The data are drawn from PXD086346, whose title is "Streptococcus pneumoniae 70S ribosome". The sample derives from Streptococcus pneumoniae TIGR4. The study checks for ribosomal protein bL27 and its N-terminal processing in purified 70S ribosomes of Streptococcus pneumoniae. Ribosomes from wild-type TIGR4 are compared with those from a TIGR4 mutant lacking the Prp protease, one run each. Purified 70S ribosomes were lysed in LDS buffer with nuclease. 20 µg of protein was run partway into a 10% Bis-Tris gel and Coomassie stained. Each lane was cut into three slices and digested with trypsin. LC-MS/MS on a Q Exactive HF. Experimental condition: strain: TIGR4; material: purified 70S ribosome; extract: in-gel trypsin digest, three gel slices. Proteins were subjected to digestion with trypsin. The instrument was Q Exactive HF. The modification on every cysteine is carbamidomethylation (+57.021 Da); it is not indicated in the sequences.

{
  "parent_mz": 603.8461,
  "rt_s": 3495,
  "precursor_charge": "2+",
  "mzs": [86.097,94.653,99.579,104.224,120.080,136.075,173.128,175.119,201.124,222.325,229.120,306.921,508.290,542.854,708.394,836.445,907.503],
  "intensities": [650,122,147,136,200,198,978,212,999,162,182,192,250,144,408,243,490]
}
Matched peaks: y1 (175.119); y4 (508.290); y6 (708.394); y8 (907.503); b2 (201.124); a2 (173.128); Imm-L/I (86.097); Imm-Y (136.075)
Putative peptide: SLVAQSIVYAR - 0.99
Formula: C54H91N15O16; Theoretical neutral mass: 1205.6768 Da; Precursor error: +0.7 ppm; Explained intensity: 73%; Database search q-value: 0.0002; Species: Streptococcus pneumoniae; Precursor neutral mass: 1205.678 Da; Order not shown by the fragments: S1-L2, A4-Q5, S6-I7, V8-A10